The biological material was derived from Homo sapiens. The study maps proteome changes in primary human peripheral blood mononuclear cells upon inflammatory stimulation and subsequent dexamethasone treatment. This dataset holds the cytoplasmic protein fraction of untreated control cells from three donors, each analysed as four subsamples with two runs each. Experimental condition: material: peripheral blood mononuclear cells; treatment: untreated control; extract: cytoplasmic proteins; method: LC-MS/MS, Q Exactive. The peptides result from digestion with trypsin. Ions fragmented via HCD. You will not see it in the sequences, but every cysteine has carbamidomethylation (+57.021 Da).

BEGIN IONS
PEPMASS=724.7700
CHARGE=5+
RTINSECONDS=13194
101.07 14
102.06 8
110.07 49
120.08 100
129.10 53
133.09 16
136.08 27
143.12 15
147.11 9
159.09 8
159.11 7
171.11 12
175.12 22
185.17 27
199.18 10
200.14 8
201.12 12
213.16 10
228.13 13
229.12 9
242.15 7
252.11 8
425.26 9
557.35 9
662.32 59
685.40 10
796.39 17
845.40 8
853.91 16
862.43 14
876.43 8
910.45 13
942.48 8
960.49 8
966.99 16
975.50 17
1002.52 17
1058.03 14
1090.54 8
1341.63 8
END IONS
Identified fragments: 175.12 [y1] | 425.26 [y3] | 862.43 [y7] | 975.50 [y8] | 1090.54 [y9] | 1341.63 [y11] | 796.39 [y13^2] | 853.91 [y14^2] | 910.45 [y15^2] | 966.99 [y16^2] | 1002.52 [y17^2] | 557.35 [b5] | 685.40 [b6] | 960.49 [b9] | 845.40 [y7-NH3] | 662.32 [y11-H2O^2] | 1058.03 [y18-NH3^2] | 942.48 [b9-H2O] | 143.12 [AV-CO internal] | 171.11 [AV internal] | 200.14 [VQ-CO internal] | 201.12 [VE-CO internal] | 228.13 [VQ internal] | 229.12 [VE internal] | 242.15 [IQ internal] | 252.11 [HN internal] | 101.07 [Q immonium] | 102.06 [E immonium] | 110.07 [H immonium]
Proposed peptides: {"KMALIQMGSVEEAVQALIDLHNHDLGENHHLR with an M+1 precursor": "80%", "KMALIQMGSVEEAVQ[Deamidated]ALIDLHNHDLGENHHLR": "10%"}
A deamidated peptide is hard to tell from a heavier isotope of the unmodified one.
Precursor neutral mass: 3618.814 Da (M+1 peak)